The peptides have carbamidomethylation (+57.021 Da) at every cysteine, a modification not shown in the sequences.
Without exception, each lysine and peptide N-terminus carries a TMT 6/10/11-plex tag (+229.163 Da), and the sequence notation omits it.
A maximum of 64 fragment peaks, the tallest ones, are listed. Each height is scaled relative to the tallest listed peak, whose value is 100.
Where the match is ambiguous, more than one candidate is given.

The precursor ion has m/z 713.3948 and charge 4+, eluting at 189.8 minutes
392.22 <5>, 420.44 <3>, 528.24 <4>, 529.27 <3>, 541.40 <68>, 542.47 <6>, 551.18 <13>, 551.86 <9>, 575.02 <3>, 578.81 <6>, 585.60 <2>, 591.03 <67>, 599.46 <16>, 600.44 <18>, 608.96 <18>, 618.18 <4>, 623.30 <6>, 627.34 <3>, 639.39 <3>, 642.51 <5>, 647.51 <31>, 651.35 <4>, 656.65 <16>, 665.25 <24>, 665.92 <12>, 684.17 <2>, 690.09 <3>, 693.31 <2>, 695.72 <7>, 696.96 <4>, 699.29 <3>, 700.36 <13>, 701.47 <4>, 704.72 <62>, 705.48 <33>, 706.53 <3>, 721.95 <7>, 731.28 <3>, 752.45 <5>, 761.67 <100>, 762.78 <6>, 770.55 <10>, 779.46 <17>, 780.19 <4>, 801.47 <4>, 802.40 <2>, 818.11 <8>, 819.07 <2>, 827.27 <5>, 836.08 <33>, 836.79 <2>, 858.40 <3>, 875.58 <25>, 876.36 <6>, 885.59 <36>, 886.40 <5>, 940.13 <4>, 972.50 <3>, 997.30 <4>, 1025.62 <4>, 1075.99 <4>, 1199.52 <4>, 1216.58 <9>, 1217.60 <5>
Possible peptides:
1. AGGLATTGNEDILDIVPTEIHQK, confident
PTMs: only the fixed ones
Chemical formula: C119[13C]8H210N30[15N]2O41
Theoretical neutral mass: 2849.5540 Da
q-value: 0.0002
Protein: Fructose-1,6-bisphosphatase 1 (Fbp1, P19112)
Protein's organism: Rattus norvegicus
Order taken from the database: A1-L4, P17-K23
Marked peaks: 528.24 -> b4, 541.40 -> y7++, 551.18 -> b10++, 591.03 -> y8++, 599.46 -> b5, 608.96 -> b11++, 647.51 -> y9++, 656.65 -> b12-H2O++, 665.25 -> b12++ or y15+++, 700.36 -> b6, 701.47 -> b6 isotope, 721.95 -> b13++, 761.67 -> y11++, 770.55 -> b14-H2O++, 779.46 -> b14++, 801.47 -> b7, 802.40 -> b7 isotope, 818.11 -> y12++, 836.08 -> b15++, 858.40 -> b8, 875.58 -> y13++, 885.59 -> b16++, 940.13 -> y14++, 972.50 -> b9, 1025.62 -> y16++, 1216.58 -> b11, 1217.60 -> b11 isotope

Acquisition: Sample from Rattus norvegicus. Sample conditions: strain: Han Wistar (RjHan:WI); time: 12 weeks on diet; diet: CDAA and CSAA animals mixed in one TMT plex. Protein cleavage by trypsin. How were the spectra acquired? On Orbitrap Fusion Lumos, using CID. Fragment masses are of low resolution, good to about 0.5 m/z.